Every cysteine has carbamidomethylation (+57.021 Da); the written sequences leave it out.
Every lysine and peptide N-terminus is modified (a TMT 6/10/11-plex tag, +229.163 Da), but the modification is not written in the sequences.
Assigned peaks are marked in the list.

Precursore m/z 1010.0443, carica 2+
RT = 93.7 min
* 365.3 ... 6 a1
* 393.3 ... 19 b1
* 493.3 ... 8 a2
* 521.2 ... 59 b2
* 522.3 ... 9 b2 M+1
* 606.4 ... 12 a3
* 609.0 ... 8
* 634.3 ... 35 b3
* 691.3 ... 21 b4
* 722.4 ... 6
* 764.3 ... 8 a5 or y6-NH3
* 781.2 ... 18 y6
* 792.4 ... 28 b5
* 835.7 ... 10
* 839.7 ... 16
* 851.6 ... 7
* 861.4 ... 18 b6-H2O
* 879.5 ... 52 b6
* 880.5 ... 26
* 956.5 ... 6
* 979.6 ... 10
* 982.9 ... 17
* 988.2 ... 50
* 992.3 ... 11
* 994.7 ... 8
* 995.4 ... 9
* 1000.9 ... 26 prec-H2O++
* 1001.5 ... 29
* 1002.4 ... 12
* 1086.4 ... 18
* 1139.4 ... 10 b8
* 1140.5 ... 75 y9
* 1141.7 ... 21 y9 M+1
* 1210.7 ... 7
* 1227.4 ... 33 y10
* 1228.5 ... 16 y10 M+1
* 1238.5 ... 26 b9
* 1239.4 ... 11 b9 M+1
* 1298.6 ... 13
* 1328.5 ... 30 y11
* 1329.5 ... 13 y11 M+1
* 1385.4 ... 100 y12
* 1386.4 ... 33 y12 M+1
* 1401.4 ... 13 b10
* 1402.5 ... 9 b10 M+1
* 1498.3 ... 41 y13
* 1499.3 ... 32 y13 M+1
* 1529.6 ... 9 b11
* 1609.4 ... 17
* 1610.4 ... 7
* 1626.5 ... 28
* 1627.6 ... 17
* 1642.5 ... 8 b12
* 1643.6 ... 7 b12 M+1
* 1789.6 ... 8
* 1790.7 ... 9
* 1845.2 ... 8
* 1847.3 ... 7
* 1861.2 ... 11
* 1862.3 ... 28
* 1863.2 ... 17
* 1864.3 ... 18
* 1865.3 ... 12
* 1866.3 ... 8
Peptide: YQLGTSPYVYQLTTR, probability 99%
PTMs: only the fixed ones
Chemical formula: C90[13C]4H144N21[15N]O27
Explained intensity: 64%
Bonds covered: 11 of 14
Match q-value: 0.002
Neutral mass: 2018.074 Da
Order not shown by the fragments: P7-Y8, T13-R15

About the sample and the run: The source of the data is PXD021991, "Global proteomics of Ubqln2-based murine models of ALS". Species in the dataset: Homo sapiens and Mus musculus. Sample details: material: hippocampus; tmt channels: Ubqln2 knockout and wild type littermates mixed; method: TMT10-plex SPS-MS3, Orbitrap Fusion; fraction: 2. The sample was digested using trypsin. The fragmentation method was CID. Low-resolution MS/MS; allow 0.5 m/z on fragment masses.